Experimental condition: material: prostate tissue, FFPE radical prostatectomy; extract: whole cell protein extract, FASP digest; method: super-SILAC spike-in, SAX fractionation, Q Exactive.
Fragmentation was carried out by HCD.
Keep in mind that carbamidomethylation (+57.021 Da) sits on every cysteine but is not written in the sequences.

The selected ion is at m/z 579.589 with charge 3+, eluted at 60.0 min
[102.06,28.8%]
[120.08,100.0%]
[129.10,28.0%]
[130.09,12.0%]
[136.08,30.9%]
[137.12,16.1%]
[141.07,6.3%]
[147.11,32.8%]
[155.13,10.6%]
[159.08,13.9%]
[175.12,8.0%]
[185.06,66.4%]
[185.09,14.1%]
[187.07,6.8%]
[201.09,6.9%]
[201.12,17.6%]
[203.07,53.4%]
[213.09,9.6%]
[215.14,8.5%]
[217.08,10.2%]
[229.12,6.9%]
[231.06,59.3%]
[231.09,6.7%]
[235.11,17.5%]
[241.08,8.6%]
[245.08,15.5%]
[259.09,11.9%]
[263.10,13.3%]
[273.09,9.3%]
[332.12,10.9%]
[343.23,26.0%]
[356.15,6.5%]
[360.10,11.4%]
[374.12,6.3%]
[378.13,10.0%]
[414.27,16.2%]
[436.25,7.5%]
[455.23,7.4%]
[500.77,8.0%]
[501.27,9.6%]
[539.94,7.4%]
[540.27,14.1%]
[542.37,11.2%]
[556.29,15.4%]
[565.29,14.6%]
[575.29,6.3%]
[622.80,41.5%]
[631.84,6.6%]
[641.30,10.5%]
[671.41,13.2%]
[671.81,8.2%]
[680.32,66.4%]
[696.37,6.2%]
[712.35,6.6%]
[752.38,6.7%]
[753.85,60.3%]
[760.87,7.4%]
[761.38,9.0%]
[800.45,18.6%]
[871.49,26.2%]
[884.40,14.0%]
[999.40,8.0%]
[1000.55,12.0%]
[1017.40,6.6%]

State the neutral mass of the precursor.
Multiplying (m/z − 1.00728) by 3 gives a neutral mass of 1735.745 Da.

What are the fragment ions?
147.11: y1+
343.23: y3+
414.27: y4+
542.37: y5+
671.41: y6+
800.45: y7+
871.49: y8+
436.25: y8++
500.77: y9++
565.29: y10++
622.80: y11++
680.32: y12++
753.85: y13++
231.06: b2+
378.13: b3+
129.10: y1-H2O+
130.09: y1-NH3+
556.29: y10-H2O++
671.81: y12-NH3++
203.07: a2+
201.09: int EA
217.08: int DE-CO
235.11: int DF-CO
241.08: int EE-H2O
245.08: int DE
259.09: int EE
263.10: int DF
360.10: int DDE
374.12: int DEE
102.06: E immonium
120.08: F immonium
501.27: y9++ isotope

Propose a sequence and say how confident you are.
DDFDDEEAEEKAPVK (99%)

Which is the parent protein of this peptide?
Nucleophosmin (NPM1, P06748), residues 179 to 193.

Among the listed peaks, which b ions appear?
b2 and b3.

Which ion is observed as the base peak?
That peak, m/z 120.08, is F immonium: the immonium ion of phenylalanine.